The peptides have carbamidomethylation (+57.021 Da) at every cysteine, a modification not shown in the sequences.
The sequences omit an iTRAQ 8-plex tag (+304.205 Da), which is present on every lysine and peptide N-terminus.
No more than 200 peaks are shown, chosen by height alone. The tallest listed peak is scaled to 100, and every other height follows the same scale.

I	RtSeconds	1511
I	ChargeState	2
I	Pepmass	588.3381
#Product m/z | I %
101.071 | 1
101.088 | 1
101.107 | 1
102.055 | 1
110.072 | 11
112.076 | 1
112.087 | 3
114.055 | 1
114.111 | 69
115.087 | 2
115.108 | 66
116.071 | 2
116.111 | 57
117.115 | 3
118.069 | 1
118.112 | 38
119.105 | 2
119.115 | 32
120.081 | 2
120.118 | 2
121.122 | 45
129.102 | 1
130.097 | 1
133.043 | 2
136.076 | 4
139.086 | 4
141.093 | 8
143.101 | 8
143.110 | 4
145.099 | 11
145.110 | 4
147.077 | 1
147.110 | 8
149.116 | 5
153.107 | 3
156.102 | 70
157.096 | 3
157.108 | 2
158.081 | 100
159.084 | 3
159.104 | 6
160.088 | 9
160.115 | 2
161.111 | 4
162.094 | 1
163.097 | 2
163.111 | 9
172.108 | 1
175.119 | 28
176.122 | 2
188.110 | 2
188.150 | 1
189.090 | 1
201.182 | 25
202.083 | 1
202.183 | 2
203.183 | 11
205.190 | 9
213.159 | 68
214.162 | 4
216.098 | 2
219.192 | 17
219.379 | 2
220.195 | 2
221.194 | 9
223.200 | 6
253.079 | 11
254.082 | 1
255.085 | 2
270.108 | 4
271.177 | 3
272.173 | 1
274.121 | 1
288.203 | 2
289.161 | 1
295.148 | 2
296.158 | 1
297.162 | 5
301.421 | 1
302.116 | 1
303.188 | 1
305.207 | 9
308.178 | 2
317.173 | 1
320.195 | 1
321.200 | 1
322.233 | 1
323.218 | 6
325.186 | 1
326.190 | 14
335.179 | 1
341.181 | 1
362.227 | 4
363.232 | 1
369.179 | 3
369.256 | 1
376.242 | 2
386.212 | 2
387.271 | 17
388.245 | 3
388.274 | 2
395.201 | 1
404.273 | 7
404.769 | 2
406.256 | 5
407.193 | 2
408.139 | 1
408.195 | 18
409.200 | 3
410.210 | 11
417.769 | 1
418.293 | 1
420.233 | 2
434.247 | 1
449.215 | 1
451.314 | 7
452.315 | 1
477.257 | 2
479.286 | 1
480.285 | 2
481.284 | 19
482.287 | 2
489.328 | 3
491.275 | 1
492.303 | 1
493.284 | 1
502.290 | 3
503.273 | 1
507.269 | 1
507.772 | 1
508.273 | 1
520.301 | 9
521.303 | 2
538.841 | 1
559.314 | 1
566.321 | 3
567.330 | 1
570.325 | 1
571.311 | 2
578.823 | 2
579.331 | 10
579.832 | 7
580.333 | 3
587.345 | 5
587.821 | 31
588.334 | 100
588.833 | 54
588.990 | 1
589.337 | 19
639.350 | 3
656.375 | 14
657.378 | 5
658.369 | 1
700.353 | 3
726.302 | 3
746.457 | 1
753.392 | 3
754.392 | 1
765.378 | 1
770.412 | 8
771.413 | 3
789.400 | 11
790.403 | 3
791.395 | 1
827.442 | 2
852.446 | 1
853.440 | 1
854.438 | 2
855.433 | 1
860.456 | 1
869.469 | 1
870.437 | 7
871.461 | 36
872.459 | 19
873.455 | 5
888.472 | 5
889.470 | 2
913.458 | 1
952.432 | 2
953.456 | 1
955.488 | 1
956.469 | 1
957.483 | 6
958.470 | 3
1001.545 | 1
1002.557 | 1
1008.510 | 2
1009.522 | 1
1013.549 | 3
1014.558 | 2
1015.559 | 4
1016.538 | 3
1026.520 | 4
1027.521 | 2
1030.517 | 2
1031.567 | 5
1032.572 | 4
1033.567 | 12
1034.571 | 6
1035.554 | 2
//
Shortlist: {"TNPGDVIR": 0.99}
Modified residues: only the fixed ones
Elemental formula: C43[13C]7H86N15[15N]O16
Precursor mass error: +0.3 ppm
Share of listed intensity explained: 47%
Bond coverage: 7 of 7
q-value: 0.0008
Protein: Centromere/kinetochore protein zw10-like protein (C7M84_000083, A0A423TXK0)
Location: 671-678
Species: Penaeus vannamei
Fragment ions: Imm-R-NH3 112.087, reporter ion 114.111, reporter ion 115.108, reporter ion 116.111, reporter ion 117.115, reporter ion 118.112, reporter ion 119.105, reporter ion 119.115, reporter ion 120.118, reporter ion 121.122, y1-H2O 157.108, y1 175.119, y1 iso1 176.122, y2-NH3 271.177, y2 288.203, y3-H2O 369.256, y3 387.271, y3 iso1 388.274, b1 406.256, a2 492.303, y4 502.290, b2-NH3 503.273, b2 520.301, b2 iso1 521.303, y5 559.314, precursor-H2O++ 579.331, precursor-H2O++ iso1 579.832, precursor-H2O++ iso2 580.333, precursor++ 588.334, precursor++ iso1 588.833, precursor++ iso2 589.337, y6-NH3 639.350, y6 656.375, y6 iso1 657.378, y7-NH3 753.392, y7-NH3 iso1 754.392, y7 770.412, y7 iso1 771.413, b5 789.400, b5 iso1 790.403, b6-NH3 871.461, b6-NH3 iso1 872.459, b6-NH3 iso2 873.455, b6 888.472, b6 iso1 889.470, b7 1001.545, b7 iso1 1002.557

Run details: Taxon: Penaeus vannamei. The sample: material: hepatopancreas; treatment: white spot syndrome virus infection; time: 12 h post infection. Protease for the digest: trypsin. Measured on Q Exactive HF.